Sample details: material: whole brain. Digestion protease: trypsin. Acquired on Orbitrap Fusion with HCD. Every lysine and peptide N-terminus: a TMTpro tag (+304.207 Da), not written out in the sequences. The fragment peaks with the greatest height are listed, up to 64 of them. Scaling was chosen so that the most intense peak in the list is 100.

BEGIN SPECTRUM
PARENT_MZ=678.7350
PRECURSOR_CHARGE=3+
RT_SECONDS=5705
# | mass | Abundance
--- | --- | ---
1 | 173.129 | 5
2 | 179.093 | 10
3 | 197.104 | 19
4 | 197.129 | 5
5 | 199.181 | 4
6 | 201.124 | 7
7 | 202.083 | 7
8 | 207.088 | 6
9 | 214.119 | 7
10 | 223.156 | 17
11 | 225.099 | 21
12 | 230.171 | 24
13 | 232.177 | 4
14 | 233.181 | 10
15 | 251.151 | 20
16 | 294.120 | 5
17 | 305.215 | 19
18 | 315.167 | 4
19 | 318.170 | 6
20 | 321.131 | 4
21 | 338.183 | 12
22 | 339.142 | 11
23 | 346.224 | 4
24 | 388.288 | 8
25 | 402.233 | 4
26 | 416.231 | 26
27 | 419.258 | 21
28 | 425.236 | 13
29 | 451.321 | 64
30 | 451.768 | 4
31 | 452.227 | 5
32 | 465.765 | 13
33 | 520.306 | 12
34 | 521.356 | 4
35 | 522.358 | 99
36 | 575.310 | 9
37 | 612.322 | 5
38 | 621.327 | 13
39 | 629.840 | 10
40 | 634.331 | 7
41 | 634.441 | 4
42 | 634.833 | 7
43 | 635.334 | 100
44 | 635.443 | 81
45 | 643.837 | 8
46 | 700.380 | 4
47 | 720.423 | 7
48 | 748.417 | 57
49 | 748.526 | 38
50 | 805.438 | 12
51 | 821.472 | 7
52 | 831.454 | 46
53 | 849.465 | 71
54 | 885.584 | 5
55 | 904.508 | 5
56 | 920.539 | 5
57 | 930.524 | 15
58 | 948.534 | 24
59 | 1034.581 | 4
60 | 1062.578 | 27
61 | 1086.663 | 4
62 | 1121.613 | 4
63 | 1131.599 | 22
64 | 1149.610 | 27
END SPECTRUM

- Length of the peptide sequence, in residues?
  13 residues in total.

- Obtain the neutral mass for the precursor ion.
  Using (m/z − 1.00728) × 3, the mass is 2033.183 Da.

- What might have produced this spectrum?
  {"NTDLTVNSHLIAK": "99%"}

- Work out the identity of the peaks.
  b(3) = 635.33 | y(2) = 522.36 | y(3) = 635.44 | b(5) = 849.47 | y(1) = 451.32 | b(4) = 748.42 | b(5)-H2O = 831.45 | y(4) = 748.53 | b(7) = 1062.58 | b(8) = 1149.61 | b(6) = 948.53 | b(8)-H2O = 1131.60 | b(1) = 419.26 | int SH = 225.10 | int HL = 251.15 | int SH-CO = 197.10 | tag ion = 305.22 | int HL-CO = 223.16 | b(6)-H2O = 930.52 | int SHL = 338.18 | b(2) = 520.31 | int NSH = 339.14 | b(9) 2+ = 643.84 | a(5) = 821.47 | b(9)-H2O 2+ = 634.83 | int VN = 214.12 | int NS = 202.08 | int TV = 201.12 | a(4) = 720.42 | int SH-H2O = 207.09 | int NSHL = 452.23 | int TV-CO = 173.13 | y(5) = 885.58 | a(6) = 920.54 | a(7) = 1034.58 | a(8) = 1121.61 | int TVN = 315.17 | int NSH-H2O = 321.13 | b(10) 2+ = 700.38 | y(7) = 1086.66